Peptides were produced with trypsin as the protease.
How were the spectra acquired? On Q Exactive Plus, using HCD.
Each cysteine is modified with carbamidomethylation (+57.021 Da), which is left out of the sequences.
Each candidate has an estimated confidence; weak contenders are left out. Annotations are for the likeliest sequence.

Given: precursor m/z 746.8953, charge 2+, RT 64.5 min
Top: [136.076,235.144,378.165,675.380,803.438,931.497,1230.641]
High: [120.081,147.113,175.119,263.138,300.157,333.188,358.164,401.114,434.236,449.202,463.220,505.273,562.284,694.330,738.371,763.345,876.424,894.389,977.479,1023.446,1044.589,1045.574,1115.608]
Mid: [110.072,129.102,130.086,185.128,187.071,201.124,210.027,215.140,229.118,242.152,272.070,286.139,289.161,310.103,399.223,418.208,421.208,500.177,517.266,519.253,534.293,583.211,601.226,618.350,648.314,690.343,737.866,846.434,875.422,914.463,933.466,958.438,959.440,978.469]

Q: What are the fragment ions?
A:
y1: 175.119
y3: 333.188
y4: 434.236
y5: 505.273
y6: 618.350
y7: 675.380
y8: 803.438
y9: 931.497
y10: 1044.589
y11: 1115.608
y12: 1230.641
b2: 263.138
b3: 378.165
b4: 449.202
b5: 562.284
b6: 690.343
b8: 875.422
y9-NH3: 914.463
a2: 235.144
a4: 421.208
a5: 534.293
precursor-NH3^2: 738.371
int(AL): 185.128
int(DA): 187.071
int(VDA): 286.139
int(DAL): 300.157
int(VDAL): 399.223
Imm-Y: 136.076

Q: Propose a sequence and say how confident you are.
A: YVDALQQGIATSAR
Certainty: 99%

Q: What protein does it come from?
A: Adipocyte plasma membrane-associated protein (WBGene00108104, A0A8R1YDT2, Pristionchus pacificus), residues 438 to 451.

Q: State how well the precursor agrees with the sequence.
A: Error in ppm: +5.3 (calculated m/z 746.8914).